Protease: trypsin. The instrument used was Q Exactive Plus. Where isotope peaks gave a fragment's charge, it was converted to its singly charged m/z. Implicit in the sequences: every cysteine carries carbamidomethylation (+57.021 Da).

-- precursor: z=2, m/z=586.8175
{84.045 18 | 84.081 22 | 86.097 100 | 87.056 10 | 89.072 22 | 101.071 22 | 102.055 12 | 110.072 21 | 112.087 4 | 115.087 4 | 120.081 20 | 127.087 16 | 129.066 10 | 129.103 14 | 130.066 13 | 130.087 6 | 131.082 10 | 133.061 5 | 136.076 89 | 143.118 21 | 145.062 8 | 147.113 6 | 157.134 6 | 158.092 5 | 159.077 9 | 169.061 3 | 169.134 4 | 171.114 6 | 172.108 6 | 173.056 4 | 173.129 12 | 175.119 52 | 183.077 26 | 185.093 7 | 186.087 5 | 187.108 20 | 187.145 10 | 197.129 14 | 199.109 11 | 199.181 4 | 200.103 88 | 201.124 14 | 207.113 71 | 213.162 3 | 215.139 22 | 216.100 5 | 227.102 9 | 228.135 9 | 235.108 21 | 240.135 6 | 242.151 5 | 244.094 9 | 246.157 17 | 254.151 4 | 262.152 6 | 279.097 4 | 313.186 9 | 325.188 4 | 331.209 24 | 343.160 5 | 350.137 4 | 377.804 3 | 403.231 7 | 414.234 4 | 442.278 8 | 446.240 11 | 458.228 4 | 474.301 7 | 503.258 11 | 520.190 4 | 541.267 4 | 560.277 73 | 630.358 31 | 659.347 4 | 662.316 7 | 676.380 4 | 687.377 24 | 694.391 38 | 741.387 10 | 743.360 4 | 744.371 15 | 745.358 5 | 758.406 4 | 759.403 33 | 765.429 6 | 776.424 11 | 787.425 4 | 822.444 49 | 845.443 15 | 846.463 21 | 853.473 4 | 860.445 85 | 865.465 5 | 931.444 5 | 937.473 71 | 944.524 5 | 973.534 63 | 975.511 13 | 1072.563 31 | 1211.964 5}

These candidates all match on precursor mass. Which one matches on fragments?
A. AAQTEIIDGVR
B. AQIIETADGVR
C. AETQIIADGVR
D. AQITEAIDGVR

Answer: D
Matched b and y ion counts: 3 for A, 7 for B, 4 for C and 10 for D.

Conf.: 0.99
Peak annotations: 175.119 y1 +R, 331.209 y3 +GV, 446.240 y4 +D, 630.358 y6 +AI, 759.403 y7 +E, 860.445 y8 +T, 973.534 y9 +I, 200.103 b2 +AQ, 313.186 b3 +I, 414.234 b4 +T, 158.092 y1-NH3, 741.387 y7-H2O, 183.077 b2-NH3, 172.108 a2, 84.045 immonium E-H2O, 86.097 immonium L/I, 101.071 immonium Q, 102.055 immonium E, 112.087 immonium R-NH3